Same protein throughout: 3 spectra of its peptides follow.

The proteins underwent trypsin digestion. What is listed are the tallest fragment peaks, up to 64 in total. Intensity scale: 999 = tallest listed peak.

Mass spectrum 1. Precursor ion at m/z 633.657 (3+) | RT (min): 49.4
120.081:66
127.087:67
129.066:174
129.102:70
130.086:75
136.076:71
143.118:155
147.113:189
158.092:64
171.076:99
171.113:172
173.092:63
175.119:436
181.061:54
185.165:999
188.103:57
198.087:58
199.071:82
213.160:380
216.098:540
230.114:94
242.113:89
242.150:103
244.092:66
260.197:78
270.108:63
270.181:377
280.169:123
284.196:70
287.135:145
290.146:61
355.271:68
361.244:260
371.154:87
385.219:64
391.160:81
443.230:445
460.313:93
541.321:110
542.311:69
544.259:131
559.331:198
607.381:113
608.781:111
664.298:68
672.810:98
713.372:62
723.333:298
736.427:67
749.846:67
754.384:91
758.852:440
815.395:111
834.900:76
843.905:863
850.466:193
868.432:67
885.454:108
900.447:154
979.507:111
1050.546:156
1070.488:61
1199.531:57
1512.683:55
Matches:
1. VLGLATQESDNPDLRDR | 0.99
What each peak is:
120.081:66 (?)
127.087:67 (?)
129.066:174 (?)
129.102:70 (?)
130.086:75 (?)
136.076:71 (?)
143.118:155 (internal LG-CO)
147.113:189 (?)
158.092:64 (y1-NH3+)
171.076:99 (?)
171.113:172 (internal LG)
173.092:63 (internal AT)
175.119:436 (y1+)
181.061:54 (?)
185.165:999 (a2+)
188.103:57 (?)
198.087:58 (?)
199.071:82 (?)
213.160:380 (b2+)
216.098:540 (?)
230.114:94 (internal TQ)
242.113:89 (?)
242.150:103 (internal GLA)
244.092:66 (?)
260.197:78 (?)
270.108:63 (?)
270.181:377 (b3+)
280.169:123 (y4++)
284.196:70 (internal LGL)
287.135:145 (?)
290.146:61 (y2+)
355.271:68 (?)
361.244:260 (?)
371.154:87 (?)
385.219:64 (internal DLR)
391.160:81 (?)
443.230:445 (y7++)
460.313:93 (?)
541.321:110 (y4-H2O+)
542.311:69 (?)
544.259:131 (y9++)
559.331:198 (y4+)
607.381:113 (?)
608.781:111 (y10++)
664.298:68 (y11-NH3++)
672.810:98 (y11++)
713.372:62 (?)
723.333:298 (y12++)
736.427:67 (?)
749.846:67 (y13-H2O++)
754.384:91 (y6-NH3+)
758.852:440 (y13++)
815.395:111 (y14++)
834.900:76 (y15-H2O++)
843.905:863 (y15++)
850.466:193 (?)
868.432:67 (y7-NH3+)
885.454:108 (y7+)
900.447:154 (y16++)
979.507:111 (?)
1050.546:156 (?)
1070.488:61 (y9-NH3+)
1199.531:57 (y10-NH3+)
1512.683:55 (?)

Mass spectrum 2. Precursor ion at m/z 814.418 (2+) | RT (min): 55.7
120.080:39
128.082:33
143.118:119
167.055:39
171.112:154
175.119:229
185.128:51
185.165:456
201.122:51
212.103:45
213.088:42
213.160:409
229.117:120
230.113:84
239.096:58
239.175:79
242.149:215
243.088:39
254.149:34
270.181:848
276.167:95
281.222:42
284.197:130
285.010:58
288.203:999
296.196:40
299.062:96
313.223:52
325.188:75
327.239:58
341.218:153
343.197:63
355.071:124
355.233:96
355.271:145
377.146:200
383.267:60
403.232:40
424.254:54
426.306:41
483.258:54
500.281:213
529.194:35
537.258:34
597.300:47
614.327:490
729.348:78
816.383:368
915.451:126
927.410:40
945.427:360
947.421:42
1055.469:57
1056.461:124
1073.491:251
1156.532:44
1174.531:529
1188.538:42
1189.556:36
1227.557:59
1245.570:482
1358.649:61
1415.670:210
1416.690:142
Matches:
1. VLGLATQESDNPDLR | 0.99
What each peak is:
120.080:39 (?)
128.082:33 (?)
143.118:119 (internal LG-CO)
167.055:39 (?)
171.112:154 (internal LG)
175.119:229 (y1+)
185.128:51 (internal LA)
185.165:456 (a2+)
201.122:51 (internal DL-CO)
212.103:45 (internal NP)
213.088:42 (internal PD)
213.160:409 (b2+)
229.117:120 (internal DL)
230.113:84 (internal TQ)
239.096:58 (?)
239.175:79 (?)
242.149:215 (internal GLA)
243.088:39 (?)
254.149:34 (?)
270.181:848 (b3+)
276.167:95 (?)
281.222:42 (?)
284.197:130 (internal LGL)
285.010:58 (?)
288.203:999 (y2+)
296.196:40 (?)
299.062:96 (?)
313.223:52 (?)
325.188:75 (?)
327.239:58 (?)
341.218:153 (?)
343.197:63 (internal GLAT)
355.071:124 (?)
355.233:96 (internal LGLA)
355.271:145 (a4+)
377.146:200 (?)
383.267:60 (b4+)
403.232:40 (y3+)
424.254:54 (?)
426.306:41 (?)
483.258:54 (y4-NH3+)
500.281:213 (y4+)
529.194:35 (?)
537.258:34 (?)
597.300:47 (y5-NH3+)
614.327:490 (y5+)
729.348:78 (y6+)
816.383:368 (y7+)
915.451:126 (?)
927.410:40 (y8-H2O+)
945.427:360 (y8+)
947.421:42 (?)
1055.469:57 (y9-H2O+)
1056.461:124 (y9-NH3+)
1073.491:251 (y9+)
1156.532:44 (y10-H2O+)
1174.531:529 (y10+)
1188.538:42 (?)
1189.556:36 (?)
1227.557:59 (y11-H2O+)
1245.570:482 (y11+)
1358.649:61 (y12+)
1415.670:210 (y13+)
1416.690:142 (?)

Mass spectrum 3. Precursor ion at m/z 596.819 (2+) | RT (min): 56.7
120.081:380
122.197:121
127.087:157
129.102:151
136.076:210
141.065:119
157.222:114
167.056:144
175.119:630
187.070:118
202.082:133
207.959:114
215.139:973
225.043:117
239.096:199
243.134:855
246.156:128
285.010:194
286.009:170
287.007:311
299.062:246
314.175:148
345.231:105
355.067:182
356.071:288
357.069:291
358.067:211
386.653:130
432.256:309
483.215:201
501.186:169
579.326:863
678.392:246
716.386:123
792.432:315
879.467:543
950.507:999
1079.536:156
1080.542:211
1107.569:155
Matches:
1. LEASNVFSVAR | 0.99
What each peak is:
120.081:380 (immonium F)
122.197:121 (?)
127.087:157 (?)
129.102:151 (?)
136.076:210 (?)
141.065:119 (?)
157.222:114 (?)
167.056:144 (?)
175.119:630 (y1+)
187.070:118 (?)
202.082:133 (internal SN)
207.959:114 (?)
215.139:973 (a2+)
225.043:117 (?)
239.096:199 (?)
243.134:855 (b2+)
246.156:128 (y2+)
285.010:194 (?)
286.009:170 (?)
287.007:311 (?)
299.062:246 (?)
314.175:148 (?)
345.231:105 (?)
355.067:182 (?)
356.071:288 (?)
357.069:291 (?)
358.067:211 (?)
386.653:130 (?)
432.256:309 (y4+)
483.215:201 (?)
501.186:169 (?)
579.326:863 (y5+)
678.392:246 (y6+)
716.386:123 (?)
792.432:315 (y7+)
879.467:543 (y8+)
950.507:999 (y9+)
1079.536:156 (y10+)
1080.542:211 (y10+ isotope)
1107.569:155 (?)

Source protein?
Coatomer (PTSG_08421, F2UJM8, Salpingoeca rosetta).

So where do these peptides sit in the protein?
VLGLATQESDNPDLR (513-527), VLGLATQESDNPDLRDR (513-529), LEASNVFSVAR (795-805).

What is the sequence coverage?
28 of the 871 residues, or 3%.